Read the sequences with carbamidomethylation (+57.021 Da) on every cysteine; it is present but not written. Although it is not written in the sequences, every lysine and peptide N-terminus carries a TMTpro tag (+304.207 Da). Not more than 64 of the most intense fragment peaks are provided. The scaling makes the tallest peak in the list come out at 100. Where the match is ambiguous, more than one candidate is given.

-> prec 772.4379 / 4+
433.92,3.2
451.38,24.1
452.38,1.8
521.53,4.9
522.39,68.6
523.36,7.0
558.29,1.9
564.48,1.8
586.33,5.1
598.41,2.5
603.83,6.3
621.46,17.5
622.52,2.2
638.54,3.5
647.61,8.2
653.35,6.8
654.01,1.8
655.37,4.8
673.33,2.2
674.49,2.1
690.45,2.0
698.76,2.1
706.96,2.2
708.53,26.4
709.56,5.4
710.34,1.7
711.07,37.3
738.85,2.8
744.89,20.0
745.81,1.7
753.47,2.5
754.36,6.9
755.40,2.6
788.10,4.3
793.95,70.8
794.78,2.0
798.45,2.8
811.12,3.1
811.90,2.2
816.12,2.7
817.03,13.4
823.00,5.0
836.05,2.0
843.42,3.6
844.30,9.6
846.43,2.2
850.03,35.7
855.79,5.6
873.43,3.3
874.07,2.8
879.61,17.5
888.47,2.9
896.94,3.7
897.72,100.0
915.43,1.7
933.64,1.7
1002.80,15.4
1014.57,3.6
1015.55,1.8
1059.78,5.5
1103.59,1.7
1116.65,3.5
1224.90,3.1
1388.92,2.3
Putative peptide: EKPQDVDLPYPLNNFSVAK [99%]
Modifications: only the fixed ones | Formula: C123[13C]21H227N27[15N]6O40 | Calculated monoisotopic mass: 3085.7270 Da | Precursor mass error: -1.4 ppm | Intensity explained: 53% | Cleavages seen: 11 of 18 | Source protein: RAC-gamma serine/threonine-protein kinase (AKT3, Q9Y243) | Precursor neutral mass: 3085.722 Da
Assignments:
433.92,3.2 <b_2(2+)>
451.38,24.1 <y_1>
452.38,1.8 <y_1 13C>
521.53,4.9 <n/a>
522.39,68.6 <y_2>
523.36,7.0 <y_2 13C>
558.29,1.9 <n/a>
564.48,1.8 <n/a>
586.33,5.1 <n/a>
598.41,2.5 <n/a>
603.83,6.3 <n/a>
621.46,17.5 <y_3>
622.52,2.2 <y_3 13C>
638.54,3.5 <n/a>
647.61,8.2 <y_9(2+)>
653.35,6.8 <n/a>
654.01,1.8 <n/a>
655.37,4.8 <n/a>
673.33,2.2 <n/a>
674.49,2.1 <n/a>
690.45,2.0 <n/a>
698.76,2.1 <n/a>
706.96,2.2 <n/a>
708.53,26.4 <y_4>
709.56,5.4 <y_4 13C>
710.34,1.7 <n/a>
711.07,37.3 <b_7(2+)>
738.85,2.8 <n/a>
744.89,20.0 <n/a>
745.81,1.7 <n/a>
753.47,2.5 <n/a>
754.36,6.9 <n/a>
755.40,2.6 <n/a>
788.10,4.3 <n/a>
793.95,70.8 <n/a>
794.78,2.0 <n/a>
798.45,2.8 <n/a>
811.12,3.1 <n/a>
811.90,2.2 <n/a>
816.12,2.7 <b_9(2+)>
817.03,13.4 <n/a>
823.00,5.0 <n/a>
836.05,2.0 <n/a>
843.42,3.6 <n/a>
844.30,9.6 <n/a>
846.43,2.2 <n/a>
850.03,35.7 <n/a>
855.79,5.6 <n/a>
873.43,3.3 <n/a>
874.07,2.8 <n/a>
879.61,17.5 <n/a>
888.47,2.9 <n/a>
896.94,3.7 <n/a>
897.72,100.0 <b_10(2+)>
915.43,1.7 <n/a>
933.64,1.7 <n/a>
1002.80,15.4 <b_12(2+)>
1014.57,3.6 <n/a>
1015.55,1.8 <n/a>
1059.78,5.5 <b_13(2+)>
1103.59,1.7 <n/a>
1116.65,3.5 <b_14(2+)>
1224.90,3.1 <n/a>
1388.92,2.3 <n/a>

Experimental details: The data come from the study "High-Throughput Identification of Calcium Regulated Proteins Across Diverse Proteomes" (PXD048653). Source species: Homo sapiens. HEK293T lysate mixed with EGTA, CaCl2, MgCl2 or both, heated 42-62 °C, soluble fraction collected; reduced, alkylated, SP3 cleanup, LysC/trypsin digestion, TMTpro labelling, fractionation; Orbitrap Eclipse LC-MS/MS. Sample conditions: strain: HEK293T; material: cell lysate, soluble fraction after heating; treatment: thermal gradient 42-62 °C (PISA); fraction: 2. The sample was digested using trypsin. Precursors were fragmented using CID; instrument: Orbitrap Eclipse. Fragment m/z values are accurate only to about 0.5.